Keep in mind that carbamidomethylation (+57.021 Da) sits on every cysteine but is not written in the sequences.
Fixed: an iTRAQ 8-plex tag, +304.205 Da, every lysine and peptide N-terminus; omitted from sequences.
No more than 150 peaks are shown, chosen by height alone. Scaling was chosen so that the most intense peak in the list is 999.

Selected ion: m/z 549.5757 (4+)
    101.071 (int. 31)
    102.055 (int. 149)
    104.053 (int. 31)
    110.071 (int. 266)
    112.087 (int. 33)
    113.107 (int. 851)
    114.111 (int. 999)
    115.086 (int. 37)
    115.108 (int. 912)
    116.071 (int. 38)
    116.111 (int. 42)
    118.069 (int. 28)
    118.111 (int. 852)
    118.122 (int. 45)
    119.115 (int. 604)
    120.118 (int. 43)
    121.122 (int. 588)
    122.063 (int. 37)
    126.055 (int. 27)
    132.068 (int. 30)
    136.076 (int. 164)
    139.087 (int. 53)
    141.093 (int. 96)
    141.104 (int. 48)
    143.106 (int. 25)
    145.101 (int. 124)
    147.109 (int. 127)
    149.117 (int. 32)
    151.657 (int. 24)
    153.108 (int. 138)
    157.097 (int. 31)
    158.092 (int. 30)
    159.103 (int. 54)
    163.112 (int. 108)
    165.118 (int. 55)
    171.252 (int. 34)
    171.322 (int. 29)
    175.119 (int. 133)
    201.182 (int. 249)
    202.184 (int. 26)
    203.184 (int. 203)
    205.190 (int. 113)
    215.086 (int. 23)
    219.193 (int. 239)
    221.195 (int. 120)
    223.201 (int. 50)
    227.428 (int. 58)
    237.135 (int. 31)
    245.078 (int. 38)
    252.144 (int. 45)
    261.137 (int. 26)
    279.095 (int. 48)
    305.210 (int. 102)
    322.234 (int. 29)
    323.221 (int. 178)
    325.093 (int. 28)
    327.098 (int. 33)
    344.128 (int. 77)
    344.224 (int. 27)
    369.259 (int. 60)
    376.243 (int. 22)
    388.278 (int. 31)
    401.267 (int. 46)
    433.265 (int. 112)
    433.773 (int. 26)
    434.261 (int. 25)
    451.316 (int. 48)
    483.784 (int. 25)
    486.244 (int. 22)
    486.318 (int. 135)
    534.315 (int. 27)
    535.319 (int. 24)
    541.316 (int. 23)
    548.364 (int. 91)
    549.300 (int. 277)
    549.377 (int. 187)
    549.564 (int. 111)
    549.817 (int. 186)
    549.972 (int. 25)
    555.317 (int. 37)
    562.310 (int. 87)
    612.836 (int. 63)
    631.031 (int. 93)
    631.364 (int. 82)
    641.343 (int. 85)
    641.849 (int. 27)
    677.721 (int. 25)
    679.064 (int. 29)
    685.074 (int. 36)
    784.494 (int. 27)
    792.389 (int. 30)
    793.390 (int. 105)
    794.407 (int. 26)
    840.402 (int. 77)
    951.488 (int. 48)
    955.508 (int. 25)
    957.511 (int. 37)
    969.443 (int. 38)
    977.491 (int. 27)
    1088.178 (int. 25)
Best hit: KEGGEDGIPRPK (90%)
Molecular formula: C75[13C]21H163N26[15N]3O28
Error: -4.6 ppm
Matched intensity: 52%
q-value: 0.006
Precursor neutral mass: 2194.274 Da
Annotation: Imm-E (102.055), Imm-R-17 (112.087), reporter (113.107), reporter (114.111), reporter (115.108), reporter (116.111), reporter (118.111), reporter (118.122), reporter (119.115), reporter (120.118), reporter (121.122), intact tag (305.210), y(3)-17^2 (344.224), b(1)^2 (369.259), y(4)^2 (401.267), b(2)^2 (433.773), y(1) (451.316), y(6)^2 (486.318), b(5)^2 (555.317), b(6)^2 (612.836), b(7)^2 (641.343), b(7)^2+i (641.849), y(4)-17 (784.494)

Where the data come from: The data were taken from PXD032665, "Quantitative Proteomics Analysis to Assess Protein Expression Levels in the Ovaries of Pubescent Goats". Sample: Capra hircus. The sample: strain: Anhui white goat; material: ovary; itraq mix: prepubertal and pubertal ovaries. Enzyme used for proteolysis: trypsin. MS/MS acquired on Q Exactive HF.